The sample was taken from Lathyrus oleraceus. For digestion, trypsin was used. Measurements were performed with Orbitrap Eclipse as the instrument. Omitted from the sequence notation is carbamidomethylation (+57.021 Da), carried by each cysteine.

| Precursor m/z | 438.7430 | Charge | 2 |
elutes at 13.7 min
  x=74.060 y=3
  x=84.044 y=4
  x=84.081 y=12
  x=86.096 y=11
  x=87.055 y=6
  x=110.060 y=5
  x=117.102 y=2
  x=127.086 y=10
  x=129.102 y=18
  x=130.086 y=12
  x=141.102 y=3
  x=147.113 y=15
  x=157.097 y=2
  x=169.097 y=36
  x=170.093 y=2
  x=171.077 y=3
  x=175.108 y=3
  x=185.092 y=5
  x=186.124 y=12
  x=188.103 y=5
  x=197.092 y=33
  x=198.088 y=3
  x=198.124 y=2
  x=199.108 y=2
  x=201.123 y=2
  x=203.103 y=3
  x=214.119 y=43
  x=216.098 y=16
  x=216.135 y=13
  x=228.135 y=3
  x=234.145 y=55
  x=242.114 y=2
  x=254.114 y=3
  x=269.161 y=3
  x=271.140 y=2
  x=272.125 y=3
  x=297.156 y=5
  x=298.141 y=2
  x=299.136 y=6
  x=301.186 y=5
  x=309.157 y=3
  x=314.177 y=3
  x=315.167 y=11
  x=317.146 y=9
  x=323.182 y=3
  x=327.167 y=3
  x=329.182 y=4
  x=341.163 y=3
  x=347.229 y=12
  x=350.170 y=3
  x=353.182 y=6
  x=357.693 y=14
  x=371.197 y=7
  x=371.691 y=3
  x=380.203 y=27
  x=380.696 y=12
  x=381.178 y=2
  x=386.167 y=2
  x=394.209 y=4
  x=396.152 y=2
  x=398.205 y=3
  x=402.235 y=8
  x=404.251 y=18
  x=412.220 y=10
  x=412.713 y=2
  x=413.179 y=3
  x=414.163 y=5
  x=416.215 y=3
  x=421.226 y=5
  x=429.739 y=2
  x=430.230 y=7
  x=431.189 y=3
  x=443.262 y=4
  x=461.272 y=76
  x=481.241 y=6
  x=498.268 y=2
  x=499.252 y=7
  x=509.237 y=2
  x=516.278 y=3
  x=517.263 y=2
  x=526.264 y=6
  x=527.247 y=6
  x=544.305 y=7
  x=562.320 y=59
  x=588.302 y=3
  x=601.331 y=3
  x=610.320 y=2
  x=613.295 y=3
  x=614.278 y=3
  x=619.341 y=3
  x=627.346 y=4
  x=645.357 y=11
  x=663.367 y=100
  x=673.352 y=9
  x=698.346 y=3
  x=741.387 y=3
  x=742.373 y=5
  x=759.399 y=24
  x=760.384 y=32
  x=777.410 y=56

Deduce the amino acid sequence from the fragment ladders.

The precursor at m/z 438.7430, charge 2+, has a neutral mass of 875.471 Da.

y ions: C-terminus first, starting mass water plus a proton (19.018):
y1 147.113: +128.095 = K
y2 234.145: +87.032 = S
y3 347.229: +113.084 = L/I
y4 404.251: +57.022 = G
y5 461.272: +57.021 = G
y6 562.320: +101.048 = T
y7 663.367: +101.047 = T
y8 777.410: +114.043 = N
Gap from the last y ion to MH+: 99.07 = V

b series, N-terminal residue first, counted from a proton (1.007):
b2 214.119: +213.112 = a mass that would fit G + R, or N + V
b3 315.167: +101.048 = T
b4 416.215: +101.048 = T

The peptide comes out as VNTTGGLSK, calculated mass 875.471 Da. Caveat: nothing in these steps tells L from I.

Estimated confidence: 0.99
Fragment annotation:
* 74.060 = imm(T)
* 84.081 = imm(K-NH3)
* 86.096 = imm(L/I)
* 87.055 = imm(N)
* 129.102 = y1-H2O
* 130.086 = y1-NH3
* 147.113 = y1
* 175.108 = int(TT-CO)
* 185.092 = int(TT-H2O)
* 186.124 = a2
* 188.103 = int(NT-CO)
* 197.092 = b2-NH3
* 198.088 = int(NT-H2O)
* 201.123 = int(LS)
* 203.103 = int(TT)
* 214.119 = b2
* 216.098 = int(NT)
* 216.135 = y2-H2O
* 228.135 = int(GGL)
* 234.145 = y2
* 297.156 = b3-H2O
* 298.141 = b3-NH3
* 299.136 = int(NTT-H2O)
* 315.167 = b3
* 317.146 = int(NTT)
* 323.182 = y7-H2O²⁺
* 329.182 = int(TGGL)
* 347.229 = y3
* 380.203 = y8-H2O²⁺
* 380.696 = y8-NH3²⁺
* 398.205 = b4-H2O
* 404.251 = y4
* 416.215 = b4
* 429.739 = prec-H2O²⁺
* 430.230 = prec-NH3²⁺
* 443.262 = y5-H2O
* 461.272 = y5
* 544.305 = y6-H2O
* 562.320 = y6
* 645.357 = y7-H2O
* 663.367 = y7
* 759.399 = y8-H2O
* 760.384 = y8-NH3
* 777.410 = y8